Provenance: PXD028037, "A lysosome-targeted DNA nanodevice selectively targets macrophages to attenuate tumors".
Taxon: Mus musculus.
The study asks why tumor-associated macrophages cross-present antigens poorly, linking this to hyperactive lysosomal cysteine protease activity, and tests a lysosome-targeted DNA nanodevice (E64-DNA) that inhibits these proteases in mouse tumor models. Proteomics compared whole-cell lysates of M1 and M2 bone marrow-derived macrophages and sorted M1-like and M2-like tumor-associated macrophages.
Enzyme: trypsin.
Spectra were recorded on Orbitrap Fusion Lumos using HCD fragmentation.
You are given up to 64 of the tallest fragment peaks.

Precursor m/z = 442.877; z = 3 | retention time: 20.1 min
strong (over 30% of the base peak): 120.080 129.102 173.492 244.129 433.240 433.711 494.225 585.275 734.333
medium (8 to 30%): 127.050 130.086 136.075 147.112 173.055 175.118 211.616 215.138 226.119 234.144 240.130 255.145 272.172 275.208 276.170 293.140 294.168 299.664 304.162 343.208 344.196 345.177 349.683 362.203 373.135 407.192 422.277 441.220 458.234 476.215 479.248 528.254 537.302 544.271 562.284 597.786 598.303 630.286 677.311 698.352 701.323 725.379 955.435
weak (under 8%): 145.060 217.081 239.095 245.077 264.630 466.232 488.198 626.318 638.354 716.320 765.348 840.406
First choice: C[Carbamidomethyl]VDLYNQAQSK picked at isotope +1
Match confidence: 0.85
Chemical formula: C55H88N16O20S | Share of listed intensity explained: 23% | Stretches of unproven order: C1-Q7
Fragment assignments:
m/z 129.102: y1-H2O
m/z 130.086: y1-NH3
m/z 136.075: imm Y
m/z 147.112: y1
m/z 234.144: y2
m/z 344.196: y3-H2O
m/z 345.177: y3-NH3
m/z 362.203: y3
m/z 433.240: y4
m/z 544.271: y5-NH3